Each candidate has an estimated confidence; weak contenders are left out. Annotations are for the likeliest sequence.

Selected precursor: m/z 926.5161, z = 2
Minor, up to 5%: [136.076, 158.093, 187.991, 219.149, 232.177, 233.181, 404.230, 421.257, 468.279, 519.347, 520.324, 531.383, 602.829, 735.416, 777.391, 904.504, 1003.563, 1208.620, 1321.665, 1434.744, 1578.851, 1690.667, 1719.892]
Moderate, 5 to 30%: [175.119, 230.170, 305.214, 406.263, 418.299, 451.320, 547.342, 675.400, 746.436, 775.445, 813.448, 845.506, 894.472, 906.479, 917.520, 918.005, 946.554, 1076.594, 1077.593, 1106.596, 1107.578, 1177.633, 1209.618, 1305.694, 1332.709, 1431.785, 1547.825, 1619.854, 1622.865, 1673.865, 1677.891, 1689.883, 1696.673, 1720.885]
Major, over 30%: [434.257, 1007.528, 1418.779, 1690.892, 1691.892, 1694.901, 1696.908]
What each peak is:
- 158.093: y1-NH3
- 175.119: y1
- 305.214: whole tag
- 404.230: y3-NH3
- 406.263: a1
- 421.257: y3
- 434.257: b1
- 519.347: a2
- 520.324: y4
- 547.342: b2
- 675.400: b3
- 735.416: y6
- 746.436: b4
- 845.506: b5
- 906.479: y8
- 917.520: precursor-H2O^2
- 918.005: precursor-NH3^2
- 946.554: b6
- 1007.528: y9
- 1106.596: y10
- 1177.633: y11
- 1305.694: y12
- 1332.709: b10
- 1418.779: y13
- 1431.785: b11
- 1578.851: b12
Possible identities:
  (tmtpro)-EIQAVTGNSQVFVR (almost certain, 99%)
PTMs: a TMTpro tag on the N-terminus; Calculated mass: 1851.0175 Da; Mass error: +0.1 ppm

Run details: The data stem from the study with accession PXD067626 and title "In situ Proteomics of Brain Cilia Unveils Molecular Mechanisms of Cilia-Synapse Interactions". The origin of the sample is Mus musculus. Conditions of this sample: extract: streptavidin-enriched biotinylated proteins; fraction: fraction 6. The sample was digested using trypsin. Fragmented by HCD.